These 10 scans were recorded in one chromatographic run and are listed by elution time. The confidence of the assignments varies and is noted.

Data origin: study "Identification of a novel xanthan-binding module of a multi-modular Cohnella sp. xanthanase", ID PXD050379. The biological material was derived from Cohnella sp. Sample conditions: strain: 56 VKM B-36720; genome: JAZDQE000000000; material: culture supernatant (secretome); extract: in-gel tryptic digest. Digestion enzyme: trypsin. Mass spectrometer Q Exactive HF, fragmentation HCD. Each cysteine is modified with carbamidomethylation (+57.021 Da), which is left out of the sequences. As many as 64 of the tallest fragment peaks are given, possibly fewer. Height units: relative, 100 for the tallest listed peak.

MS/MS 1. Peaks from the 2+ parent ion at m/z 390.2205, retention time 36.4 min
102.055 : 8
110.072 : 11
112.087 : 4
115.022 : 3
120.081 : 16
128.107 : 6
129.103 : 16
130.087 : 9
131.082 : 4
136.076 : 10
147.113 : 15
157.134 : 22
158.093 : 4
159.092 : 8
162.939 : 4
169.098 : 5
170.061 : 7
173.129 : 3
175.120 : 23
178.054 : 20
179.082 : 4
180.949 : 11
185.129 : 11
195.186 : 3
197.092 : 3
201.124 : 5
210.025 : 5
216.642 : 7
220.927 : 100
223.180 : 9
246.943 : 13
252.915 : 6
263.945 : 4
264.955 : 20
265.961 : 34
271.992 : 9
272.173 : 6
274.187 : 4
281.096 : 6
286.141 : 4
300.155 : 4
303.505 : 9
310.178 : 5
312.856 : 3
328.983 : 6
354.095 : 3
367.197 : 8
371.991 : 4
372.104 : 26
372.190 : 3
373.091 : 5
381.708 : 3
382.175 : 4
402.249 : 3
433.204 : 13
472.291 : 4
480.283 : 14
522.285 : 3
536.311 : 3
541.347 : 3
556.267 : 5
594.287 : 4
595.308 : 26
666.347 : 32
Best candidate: LADLGYK (confidence 0.95)
Calculated monoisotopic mass: 778.4225 Da
Error: +5.1 ppm
Bonds covered: 6 of 6
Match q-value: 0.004
Residues whose order the peaks leave open: none
Ion assignments: y1-H2O = 129.103, y1-NH3 = 130.087, imm(Y) = 136.076, y1 = 147.113, a2 = 157.134, b2 = 185.129, internal-DLG = 286.141, b3 = 300.155, y2 = 310.178, y3 = 367.197, precursor-NH3++ = 381.708, y4 = 480.283, y5 = 595.308, y6 = 666.347

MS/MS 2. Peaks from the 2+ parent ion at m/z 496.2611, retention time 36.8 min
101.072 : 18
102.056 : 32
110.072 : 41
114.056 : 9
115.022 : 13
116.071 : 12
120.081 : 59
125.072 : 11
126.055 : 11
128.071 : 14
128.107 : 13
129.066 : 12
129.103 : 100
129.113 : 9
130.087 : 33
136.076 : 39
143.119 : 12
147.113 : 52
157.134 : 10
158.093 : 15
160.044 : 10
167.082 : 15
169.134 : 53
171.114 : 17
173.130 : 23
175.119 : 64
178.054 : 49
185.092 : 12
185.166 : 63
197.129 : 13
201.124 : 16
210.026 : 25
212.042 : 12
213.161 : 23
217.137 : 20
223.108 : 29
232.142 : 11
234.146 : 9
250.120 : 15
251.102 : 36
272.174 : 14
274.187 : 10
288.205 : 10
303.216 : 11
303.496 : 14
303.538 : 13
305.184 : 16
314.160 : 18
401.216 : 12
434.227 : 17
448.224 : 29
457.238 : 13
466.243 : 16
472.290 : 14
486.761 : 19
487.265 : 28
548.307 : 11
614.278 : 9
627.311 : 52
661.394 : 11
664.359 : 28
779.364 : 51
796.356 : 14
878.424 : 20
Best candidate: IVDMVETGK (confidence 0.80)
Ion assignments: imm(E) = 102.056, y1-H2O = 129.103, y1-NH3 = 130.087, y1 = 147.113, a2 = 185.166, b2 = 213.161, y3 = 305.184, y4 = 434.227, y7 = 779.364, y8 = 878.424

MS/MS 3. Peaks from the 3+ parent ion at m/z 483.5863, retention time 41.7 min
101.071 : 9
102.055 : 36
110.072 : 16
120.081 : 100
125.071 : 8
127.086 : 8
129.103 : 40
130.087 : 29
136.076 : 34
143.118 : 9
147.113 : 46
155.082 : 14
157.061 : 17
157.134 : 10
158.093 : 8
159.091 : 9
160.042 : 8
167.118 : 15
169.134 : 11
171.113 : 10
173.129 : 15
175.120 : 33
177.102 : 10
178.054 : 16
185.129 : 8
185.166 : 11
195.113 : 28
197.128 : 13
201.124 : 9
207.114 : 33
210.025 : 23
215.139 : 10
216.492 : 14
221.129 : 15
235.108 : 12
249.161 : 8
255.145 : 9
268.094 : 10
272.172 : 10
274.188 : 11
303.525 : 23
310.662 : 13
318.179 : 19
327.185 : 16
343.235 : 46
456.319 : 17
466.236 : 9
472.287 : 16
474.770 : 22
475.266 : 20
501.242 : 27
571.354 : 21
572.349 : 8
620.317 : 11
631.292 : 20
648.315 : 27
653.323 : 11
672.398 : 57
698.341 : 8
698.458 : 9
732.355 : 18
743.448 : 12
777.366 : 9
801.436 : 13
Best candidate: QRESFETDLPVK (confidence 0.99)
Calculated monoisotopic mass: 1447.7307 Da
Error: +4.4 ppm
Bonds covered: 7 of 11
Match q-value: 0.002
Residues whose order the peaks leave open: Q1-S4, P10-V11
Ion assignments: a1 = 101.071, imm(E) = 102.055, imm(F) = 120.081, y1-H2O = 129.103, y1-NH3 = 130.087, y1 = 147.113, y3 = 343.235, y4 = 456.319, y8-NH3++ = 466.236, b4 = 501.242, y5 = 571.354, a5 = 620.317, b5-NH3 = 631.292, b5 = 648.315, y6 = 672.398, b6 = 777.366, y7 = 801.436

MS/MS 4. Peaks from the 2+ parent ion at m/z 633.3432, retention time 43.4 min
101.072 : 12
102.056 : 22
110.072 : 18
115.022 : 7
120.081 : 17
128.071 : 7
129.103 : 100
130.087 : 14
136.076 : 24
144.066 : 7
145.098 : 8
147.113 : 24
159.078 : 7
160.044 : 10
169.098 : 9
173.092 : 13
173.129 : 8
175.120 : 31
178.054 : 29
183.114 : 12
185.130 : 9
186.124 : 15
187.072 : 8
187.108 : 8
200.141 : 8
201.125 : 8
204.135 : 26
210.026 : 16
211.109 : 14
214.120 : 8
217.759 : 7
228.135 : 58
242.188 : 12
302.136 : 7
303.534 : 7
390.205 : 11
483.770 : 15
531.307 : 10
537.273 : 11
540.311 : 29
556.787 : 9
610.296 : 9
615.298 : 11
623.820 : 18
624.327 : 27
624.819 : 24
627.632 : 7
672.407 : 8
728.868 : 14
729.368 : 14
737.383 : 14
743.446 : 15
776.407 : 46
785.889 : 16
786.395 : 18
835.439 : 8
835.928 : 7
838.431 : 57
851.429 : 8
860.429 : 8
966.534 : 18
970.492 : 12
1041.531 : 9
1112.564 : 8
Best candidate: LSNTLAYGLEGK (confidence 0.65)
Ion assignments: imm(E) = 102.056, y1-H2O = 129.103, y1-NH3 = 130.087, imm(Y) = 136.076, y1 = 147.113, a2 = 173.129, b2-H2O = 183.114, y2-H2O = 186.124, y2-NH3 = 187.108, b2 = 201.125, y2 = 204.135, precursor-H2O++ = 624.327, precursor-NH3++ = 624.819, y7 = 737.383

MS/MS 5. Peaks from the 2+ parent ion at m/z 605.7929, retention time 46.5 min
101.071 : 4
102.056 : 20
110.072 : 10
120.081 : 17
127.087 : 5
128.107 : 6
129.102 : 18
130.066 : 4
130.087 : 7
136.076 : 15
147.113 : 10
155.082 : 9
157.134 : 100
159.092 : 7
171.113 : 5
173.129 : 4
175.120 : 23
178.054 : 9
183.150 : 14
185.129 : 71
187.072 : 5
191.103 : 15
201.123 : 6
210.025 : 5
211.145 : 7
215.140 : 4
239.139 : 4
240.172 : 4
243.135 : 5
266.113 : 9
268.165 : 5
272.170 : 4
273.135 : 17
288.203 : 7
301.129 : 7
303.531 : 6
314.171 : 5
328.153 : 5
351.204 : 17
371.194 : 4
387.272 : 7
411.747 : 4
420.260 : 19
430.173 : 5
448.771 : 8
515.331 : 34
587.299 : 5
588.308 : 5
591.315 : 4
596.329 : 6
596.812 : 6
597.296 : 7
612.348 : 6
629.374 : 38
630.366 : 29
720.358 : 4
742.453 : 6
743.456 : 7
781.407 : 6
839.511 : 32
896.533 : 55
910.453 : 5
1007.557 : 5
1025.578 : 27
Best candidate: NWEFKSEVTA (confidence 0.25)
Ion assignments: imm(E) = 102.056, imm(F) = 120.081, imm(W) = 159.092, y2 = 191.103, a2 = 273.135, b2 = 301.129, b3 = 430.173, y7 = 781.407, y8 = 910.453

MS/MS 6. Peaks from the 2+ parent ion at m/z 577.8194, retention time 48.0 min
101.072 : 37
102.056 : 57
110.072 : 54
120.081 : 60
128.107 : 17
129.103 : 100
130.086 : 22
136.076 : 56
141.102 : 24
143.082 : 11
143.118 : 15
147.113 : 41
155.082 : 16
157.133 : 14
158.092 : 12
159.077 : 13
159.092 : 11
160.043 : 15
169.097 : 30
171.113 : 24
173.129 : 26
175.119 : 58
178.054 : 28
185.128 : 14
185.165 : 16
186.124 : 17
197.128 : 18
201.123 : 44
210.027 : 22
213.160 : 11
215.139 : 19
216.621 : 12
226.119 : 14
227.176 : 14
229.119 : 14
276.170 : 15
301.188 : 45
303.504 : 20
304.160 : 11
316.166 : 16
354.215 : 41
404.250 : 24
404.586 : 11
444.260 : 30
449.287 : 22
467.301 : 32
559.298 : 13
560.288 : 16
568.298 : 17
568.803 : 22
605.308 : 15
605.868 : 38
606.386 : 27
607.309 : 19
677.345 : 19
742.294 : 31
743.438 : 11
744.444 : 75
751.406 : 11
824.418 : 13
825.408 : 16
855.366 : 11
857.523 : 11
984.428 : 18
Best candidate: none found

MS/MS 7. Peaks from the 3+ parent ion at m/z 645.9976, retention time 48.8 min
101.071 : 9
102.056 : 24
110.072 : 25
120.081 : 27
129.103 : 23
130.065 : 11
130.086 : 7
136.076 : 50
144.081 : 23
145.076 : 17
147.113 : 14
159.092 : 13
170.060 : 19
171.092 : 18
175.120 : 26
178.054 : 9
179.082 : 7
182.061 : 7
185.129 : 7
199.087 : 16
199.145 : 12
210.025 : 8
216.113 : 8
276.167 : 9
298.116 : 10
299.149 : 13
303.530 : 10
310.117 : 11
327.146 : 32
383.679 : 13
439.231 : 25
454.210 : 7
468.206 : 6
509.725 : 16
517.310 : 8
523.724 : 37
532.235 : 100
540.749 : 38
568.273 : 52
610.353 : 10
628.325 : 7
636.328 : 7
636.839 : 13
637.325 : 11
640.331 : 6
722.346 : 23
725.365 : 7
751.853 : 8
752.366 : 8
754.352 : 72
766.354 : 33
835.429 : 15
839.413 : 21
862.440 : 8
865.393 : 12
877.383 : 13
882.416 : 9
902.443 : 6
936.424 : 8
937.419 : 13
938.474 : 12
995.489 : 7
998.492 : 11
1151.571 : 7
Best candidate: HDGLGLELYVNDGIHQR (confidence 0.95)
Calculated monoisotopic mass: 1934.9599 Da
Error: +5.7 ppm
Bonds covered: 8 of 16
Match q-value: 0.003
Residues whose order the peaks leave open: H1-G3, L4-E7, G13-Q16
Ion assignments: imm(Q) = 101.071, imm(E) = 102.056, imm(H) = 110.072, imm(Y) = 136.076, y1 = 175.120, b3 = 310.117, y5 = 610.353, b7 = 722.346, y6 = 725.365, b8 = 835.429, y7 = 839.413, y8 = 938.474, b9 = 998.492

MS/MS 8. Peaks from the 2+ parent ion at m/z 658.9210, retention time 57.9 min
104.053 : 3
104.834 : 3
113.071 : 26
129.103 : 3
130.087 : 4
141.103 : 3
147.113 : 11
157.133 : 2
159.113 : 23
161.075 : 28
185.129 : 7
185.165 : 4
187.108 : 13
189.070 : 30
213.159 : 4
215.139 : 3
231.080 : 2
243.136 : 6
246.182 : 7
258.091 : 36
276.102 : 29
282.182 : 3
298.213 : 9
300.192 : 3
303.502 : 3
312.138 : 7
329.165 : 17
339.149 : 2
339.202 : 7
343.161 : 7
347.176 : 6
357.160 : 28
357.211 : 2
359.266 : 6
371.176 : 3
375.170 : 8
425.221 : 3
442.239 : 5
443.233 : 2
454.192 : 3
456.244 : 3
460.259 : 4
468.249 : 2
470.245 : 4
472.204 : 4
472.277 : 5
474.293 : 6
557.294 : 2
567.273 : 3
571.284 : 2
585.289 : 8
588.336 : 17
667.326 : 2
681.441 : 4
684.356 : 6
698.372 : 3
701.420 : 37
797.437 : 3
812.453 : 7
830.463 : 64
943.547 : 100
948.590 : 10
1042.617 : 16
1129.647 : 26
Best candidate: ALLAPGLPGIVAPK (confidence 0.30)
Ion assignments: y1-H2O = 129.103, y1-NH3 = 130.087, y1 = 147.113, a2 = 157.133, b2 = 185.129, b3 = 298.213, y10 = 948.590
Likely interfering peptide: GMSVLELNDLVK, 2+, precursor 659.36. Ions: b2 = 189.070, y2 = 246.182, b3 = 276.102, y3 = 359.266, b4 = 375.170, y4 = 474.293, y5 = 588.336, y6 = 701.420, y7 = 830.463, y8 = 943.547, y9 = 1042.617, y10 = 1129.647

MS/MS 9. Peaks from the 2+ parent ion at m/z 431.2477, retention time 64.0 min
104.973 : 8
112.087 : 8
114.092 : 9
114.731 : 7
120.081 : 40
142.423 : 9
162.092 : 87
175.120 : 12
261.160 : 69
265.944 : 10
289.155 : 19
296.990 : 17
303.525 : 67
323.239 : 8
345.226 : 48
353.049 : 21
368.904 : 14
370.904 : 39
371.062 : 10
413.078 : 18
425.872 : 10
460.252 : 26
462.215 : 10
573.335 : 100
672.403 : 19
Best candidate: unknown

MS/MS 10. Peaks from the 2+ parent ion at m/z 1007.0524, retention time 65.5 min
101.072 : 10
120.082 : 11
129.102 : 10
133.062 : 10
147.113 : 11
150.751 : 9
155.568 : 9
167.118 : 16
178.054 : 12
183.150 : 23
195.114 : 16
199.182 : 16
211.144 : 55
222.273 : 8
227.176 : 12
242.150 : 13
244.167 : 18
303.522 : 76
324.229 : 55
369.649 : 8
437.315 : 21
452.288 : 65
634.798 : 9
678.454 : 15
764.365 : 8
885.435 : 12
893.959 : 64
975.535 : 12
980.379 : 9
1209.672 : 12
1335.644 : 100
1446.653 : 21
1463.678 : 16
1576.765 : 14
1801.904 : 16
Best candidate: IIPLLQPDAVCWISYPK (confidence 0.90)
Calculated monoisotopic mass: 2012.0805 Da
Error: +4.8 ppm
Bonds covered: 7 of 16
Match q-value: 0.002
Residues whose order the peaks leave open: P7-Y15
Ion assignments: imm(Q) = 101.072, y1-H2O = 129.102, y1 = 147.113, internal-IP-CO = 183.150, a2 = 199.182, internal-IP = 211.144, b2 = 227.176, internal-LQ = 242.150, y2 = 244.167, b3 = 324.229, b4 = 437.315, internal-PLLQ = 452.288, b6 = 678.454, y15-NH3++ = 885.435, y15++ = 893.959, y11 = 1335.644, y12-NH3 = 1446.653, y12 = 1463.678, y13 = 1576.765